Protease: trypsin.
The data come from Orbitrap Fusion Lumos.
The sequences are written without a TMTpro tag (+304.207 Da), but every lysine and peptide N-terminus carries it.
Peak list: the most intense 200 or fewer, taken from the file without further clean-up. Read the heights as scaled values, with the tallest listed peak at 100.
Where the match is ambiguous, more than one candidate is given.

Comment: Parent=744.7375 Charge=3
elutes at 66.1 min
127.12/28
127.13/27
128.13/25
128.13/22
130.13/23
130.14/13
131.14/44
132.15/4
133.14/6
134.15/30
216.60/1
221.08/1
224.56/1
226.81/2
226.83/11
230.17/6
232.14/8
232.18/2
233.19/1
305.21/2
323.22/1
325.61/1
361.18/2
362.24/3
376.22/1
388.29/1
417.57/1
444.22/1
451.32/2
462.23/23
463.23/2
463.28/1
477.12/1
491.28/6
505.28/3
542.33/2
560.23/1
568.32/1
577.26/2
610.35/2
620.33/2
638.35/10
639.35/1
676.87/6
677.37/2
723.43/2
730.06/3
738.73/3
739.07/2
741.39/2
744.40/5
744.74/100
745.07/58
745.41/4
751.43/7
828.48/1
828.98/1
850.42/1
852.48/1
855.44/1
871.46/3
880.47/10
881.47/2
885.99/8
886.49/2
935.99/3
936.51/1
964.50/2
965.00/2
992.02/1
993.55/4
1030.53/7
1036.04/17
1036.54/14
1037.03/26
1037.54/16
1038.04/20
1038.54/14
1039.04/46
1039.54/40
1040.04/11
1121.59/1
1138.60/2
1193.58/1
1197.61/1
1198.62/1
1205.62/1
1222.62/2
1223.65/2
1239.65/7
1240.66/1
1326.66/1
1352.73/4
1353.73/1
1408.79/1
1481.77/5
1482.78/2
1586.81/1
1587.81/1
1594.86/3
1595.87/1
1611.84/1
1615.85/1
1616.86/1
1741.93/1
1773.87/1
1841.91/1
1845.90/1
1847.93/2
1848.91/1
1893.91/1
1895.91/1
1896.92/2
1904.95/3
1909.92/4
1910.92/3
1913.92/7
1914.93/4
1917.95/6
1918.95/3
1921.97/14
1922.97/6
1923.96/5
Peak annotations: 232.14 [y2]; 361.18 [y3]; 462.23 [y4]; 577.26 [y5]; 505.28 [y6(2+)]; 1138.60 [y7]; 1239.65 [y8]; 620.33 [y8(2+)]; 1352.73 [y9]; 676.87 [y9(2+)]; 1481.77 [y10]; 741.39 [y10(2+)]; 1594.86 [y11]; 1741.93 [y12]; 871.46 [y12(2+)]; 935.99 [y13(2+)]; 362.24 [b1]; 491.28 [b2]; 638.35 [b3]; 751.43 [b4]; 880.47 [b5]; 993.55 [b6]; 1223.65 [b8]; 828.48 [b9(2+)]; 885.99 [b10(2+)]; 936.51 [b11(2+)]; 444.22 [y4-H2O]; 560.23 [y5-NH3]; 1222.62 [y8-NH3]; 992.02 [b12-H2O(2+)]; 463.28 [a2]; 610.35 [a3]; 723.43 [a4]; 852.48 [a5]; 738.73 [precursor-H2O(3+)]; 744.74 [precursor(3+)]; 305.21 [tag ion]; 127.12 [tag reporter]; 127.13 [tag reporter]; 128.13 [tag reporter]; 128.13 [tag reporter]; 130.13 [tag reporter]; 130.14 [tag reporter]; 131.14 [tag reporter]; 132.15 [tag reporter]; 133.14 [tag reporter]; 134.15 [tag reporter]; 463.23 [y4 13C]; 639.35 [b3 13C]; 677.37 [y9(2+) 13C]; 739.07 [precursor-H2O(3+) 13C]; 745.07 [precursor(3+) 13C]; 745.41 [precursor(3+) 13C2]; 828.98 [b9(2+) 13C]; 881.47 [b5 13C]; 886.49 [b10(2+) 13C]; 1240.66 [y8 13C]; 1353.73 [y9 13C]; 1482.78 [y10 13C]; 1595.87 [y11 13C]
Sequence: GEFIEITEKDTEGR - 0.99
Mods: only the fixed ones; Monoisotopic mass: 2231.1931 Da; Mass error: -1.1 ppm; Share of listed intensity explained: 62%; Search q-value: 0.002; Measured neutral mass: 2231.191 Da; Order taken from the database: G13-R14